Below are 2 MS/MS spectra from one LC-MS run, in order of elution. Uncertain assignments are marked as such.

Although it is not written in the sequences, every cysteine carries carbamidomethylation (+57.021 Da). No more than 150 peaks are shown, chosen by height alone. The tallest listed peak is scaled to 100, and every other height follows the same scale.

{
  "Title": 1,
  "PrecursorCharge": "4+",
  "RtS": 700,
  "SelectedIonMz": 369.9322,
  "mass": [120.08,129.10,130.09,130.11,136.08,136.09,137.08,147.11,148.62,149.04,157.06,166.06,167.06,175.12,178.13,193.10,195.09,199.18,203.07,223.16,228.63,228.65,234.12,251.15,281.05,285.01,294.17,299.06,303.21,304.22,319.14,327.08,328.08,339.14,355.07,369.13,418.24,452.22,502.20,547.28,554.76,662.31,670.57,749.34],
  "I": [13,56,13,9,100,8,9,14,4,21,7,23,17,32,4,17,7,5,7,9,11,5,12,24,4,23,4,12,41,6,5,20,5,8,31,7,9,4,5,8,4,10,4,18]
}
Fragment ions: 175.12 -> y1, 303.21 -> y2, 418.24 -> y3, 547.28 -> y4, 662.31 -> y5, 749.34 -> y6, 199.18 -> a2, 339.14 -> internal-HGSG, 136.08 -> immonium Y, 137.08 -> immonium Y M+1, 304.22 -> y2 M+1
Ranked matches:
1. IIHGSGYSDEDKR (prob. 95%)
Calculated mass: 1475.7005 Da | Matched intensity: 38% | Protein: Guanine nucleotide-binding protein subunit alpha (GNAQ, Q5F3B5)

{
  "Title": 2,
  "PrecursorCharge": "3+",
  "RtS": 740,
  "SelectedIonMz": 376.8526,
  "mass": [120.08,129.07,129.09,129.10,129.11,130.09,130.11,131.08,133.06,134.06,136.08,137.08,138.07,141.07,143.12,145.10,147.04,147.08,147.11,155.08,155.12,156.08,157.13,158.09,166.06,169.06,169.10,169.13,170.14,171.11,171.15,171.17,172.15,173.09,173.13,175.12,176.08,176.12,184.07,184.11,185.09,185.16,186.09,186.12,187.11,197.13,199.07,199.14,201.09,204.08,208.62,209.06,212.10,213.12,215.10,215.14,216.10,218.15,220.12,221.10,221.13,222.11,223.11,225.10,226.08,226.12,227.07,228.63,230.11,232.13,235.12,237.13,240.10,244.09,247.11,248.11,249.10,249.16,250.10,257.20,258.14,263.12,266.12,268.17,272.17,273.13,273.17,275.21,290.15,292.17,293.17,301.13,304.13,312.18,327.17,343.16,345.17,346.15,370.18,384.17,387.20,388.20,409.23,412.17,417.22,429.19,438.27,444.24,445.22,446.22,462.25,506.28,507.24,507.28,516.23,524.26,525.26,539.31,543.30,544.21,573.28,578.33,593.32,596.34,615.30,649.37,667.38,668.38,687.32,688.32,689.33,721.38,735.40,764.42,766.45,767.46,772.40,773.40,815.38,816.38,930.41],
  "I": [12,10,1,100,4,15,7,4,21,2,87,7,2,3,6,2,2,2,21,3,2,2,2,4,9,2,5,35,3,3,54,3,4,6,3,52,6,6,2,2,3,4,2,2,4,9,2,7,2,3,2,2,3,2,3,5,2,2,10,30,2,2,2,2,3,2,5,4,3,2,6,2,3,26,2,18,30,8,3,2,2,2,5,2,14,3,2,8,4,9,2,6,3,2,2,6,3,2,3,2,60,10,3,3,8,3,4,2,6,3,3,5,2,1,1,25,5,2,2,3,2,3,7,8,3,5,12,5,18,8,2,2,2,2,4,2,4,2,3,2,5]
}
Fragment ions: no ion series assigned
Ranked matches: no reliable match

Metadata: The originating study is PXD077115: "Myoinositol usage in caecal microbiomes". Derived from Gallus gallus. Culture cell pellets washed in PBS, lysed in SDS buffer, SDS-PAGE with in-gel trypsin digestion, C18 stage-tip cleanup; label-free LC-MS/MS on Orbitrap; protein-SIP analysis with Sipros4. Proteolytic enzyme: trypsin. Which instrument and fragmentation? Q Exactive HF and HCD.